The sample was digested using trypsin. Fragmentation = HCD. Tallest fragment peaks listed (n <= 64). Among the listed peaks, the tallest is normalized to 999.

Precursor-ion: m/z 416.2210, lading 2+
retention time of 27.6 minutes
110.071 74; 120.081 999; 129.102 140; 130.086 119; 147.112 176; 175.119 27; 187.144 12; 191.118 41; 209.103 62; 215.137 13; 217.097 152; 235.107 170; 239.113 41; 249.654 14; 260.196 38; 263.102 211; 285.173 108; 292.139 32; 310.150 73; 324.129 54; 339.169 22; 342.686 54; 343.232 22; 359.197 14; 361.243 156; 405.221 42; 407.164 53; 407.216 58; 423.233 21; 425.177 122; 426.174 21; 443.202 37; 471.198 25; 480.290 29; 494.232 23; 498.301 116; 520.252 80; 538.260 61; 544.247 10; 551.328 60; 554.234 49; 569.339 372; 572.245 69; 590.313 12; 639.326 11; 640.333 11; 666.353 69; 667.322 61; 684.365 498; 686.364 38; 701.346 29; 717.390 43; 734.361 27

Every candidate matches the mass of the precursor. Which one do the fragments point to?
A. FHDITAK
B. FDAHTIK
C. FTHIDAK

Option B, FDAHTIK. b and y ions matched: 3 for A, 12 for B and 3 for C.

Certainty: 98%
Fragment ions:
ion	m/z
imm. H	110.071
imm. F	120.081
y1-H2O	129.102
y1-NH3	130.086
y1	147.112
int TI-CO	187.144
int AH	209.103
int TI	215.137
a2	235.107
int HT	239.113
y4²⁺	249.654
y2	260.196
b2	263.102
y5²⁺	285.173
int AHT-H2O	292.139
int AHT	310.150
int DAH	324.129
y6²⁺	342.686
y3-H2O	343.232
y3	361.243
parent-H2O²⁺	407.216
int AHTI	423.233
int DAHT	425.177
a4	443.202
b4	471.198
y4-H2O	480.290
y4	498.301
a5	544.247
y5-H2O	551.328
b5-H2O	554.234
y5	569.339
b5	572.245
y6-H2O	666.353
b6-H2O	667.322
y6	684.365